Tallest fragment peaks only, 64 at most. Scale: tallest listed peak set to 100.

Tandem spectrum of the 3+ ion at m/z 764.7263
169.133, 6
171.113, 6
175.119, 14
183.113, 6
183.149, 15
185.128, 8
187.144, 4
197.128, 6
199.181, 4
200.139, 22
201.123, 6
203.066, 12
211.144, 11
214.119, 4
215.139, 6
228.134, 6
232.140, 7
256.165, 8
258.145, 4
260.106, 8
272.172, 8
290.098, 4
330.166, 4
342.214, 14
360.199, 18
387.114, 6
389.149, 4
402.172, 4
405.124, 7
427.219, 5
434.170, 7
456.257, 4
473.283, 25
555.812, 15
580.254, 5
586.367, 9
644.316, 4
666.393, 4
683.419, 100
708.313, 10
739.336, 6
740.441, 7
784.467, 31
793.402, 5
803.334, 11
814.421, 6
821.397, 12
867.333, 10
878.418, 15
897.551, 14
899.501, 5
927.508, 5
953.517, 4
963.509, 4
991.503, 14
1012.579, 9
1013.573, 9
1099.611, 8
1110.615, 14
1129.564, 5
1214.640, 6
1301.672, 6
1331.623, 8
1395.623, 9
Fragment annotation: 171.113 (internal LG), 175.119 (y1), 183.113 (internal LS-H2O), 183.149 (internal PI-CO), 187.144 (internal LT-CO), 197.128 (internal LT-H2O), 201.123 (internal LS), 203.066 (internal SD), 211.144 (internal PI), 215.139 (internal LT), 258.145 (internal GLS), 290.098 (internal SDS), 330.166 (internal DLT), 342.214 (y6++), 360.199 (y3), 405.124 (internal SDSD), 427.219 (internal DLTP), 456.257 (y4-NH3), 473.283 (y4), 580.254 (b4), 586.367 (y5), 644.316 (b5-CH4SO), 666.393 (y6-NH3), 683.419 (y6), 708.313 (b5), 784.467 (y7), 793.402 (a6), 814.421 (b7-CH4SO), 821.397 (b6), 878.418 (b7), 897.551 (y8), 927.508 (b8-CH4SO), 963.509 (a8), 991.503 (b8), 1012.579 (y9), 1013.573 (y9 isotope), 1099.611 (y10), 1129.564 (b10-CH4SO), 1214.640 (y11), 1301.672 (y12), 1331.623 (b12-CH4SO), 1395.623 (b12)
First choice: FRM[+15.9949]EQLGLSDSDLTPILGQR, probability 99%
Mods: oxidation on M3 | Molecular formula: C98H162N28O33S | Theoretical neutral mass: 2291.1580 Da | Precursor error: -0.4 ppm | Backbone bonds with an ion: 15 of 19 | Protein: DNA-binding protein (VSAL_I1284, B6EK19) | Residues: 66-85 | Precursor neutral mass: 2291.157 Da

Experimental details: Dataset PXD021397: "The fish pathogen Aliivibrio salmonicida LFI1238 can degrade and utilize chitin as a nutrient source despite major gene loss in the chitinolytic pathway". Biological source: Aliivibrio salmonicida LFI1238. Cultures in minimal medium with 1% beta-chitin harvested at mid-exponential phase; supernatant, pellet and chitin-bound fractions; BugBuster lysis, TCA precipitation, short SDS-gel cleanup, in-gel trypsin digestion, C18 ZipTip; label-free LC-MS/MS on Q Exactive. Sample conditions: strain: LFI1238; medium: minimal medium with 1% beta-chitin as sole carbon source; time: mid-exponential phase. Protein digestion was performed with trypsin. Acquisition: HCD on Q Exactive.